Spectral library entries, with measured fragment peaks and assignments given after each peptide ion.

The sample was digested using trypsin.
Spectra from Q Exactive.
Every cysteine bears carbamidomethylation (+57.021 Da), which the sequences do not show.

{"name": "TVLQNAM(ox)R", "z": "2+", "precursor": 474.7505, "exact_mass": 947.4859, "data": [[101.0711, 11, "immonium Q"], [110.0724, 5], [112.2192, 9], [112.2286, 7], [129.1019, 11], [140.1743, 5], [155.1177, 5], [173.1290, 100, "a2"], [175.1187, 10, "y1"], [178.7229, 5], [201.1235, 24, "b2"], [217.0833, 4], [305.8718, 5], [443.2315, 8], [507.2307, 10, "y4"], [571.2925, 40, "y5-CH4SO"], [635.2892, 10, "y5"], [684.3808, 83, "y6-CH4SO"], [748.3759, 17, "y6"]]}
Reliability: near certain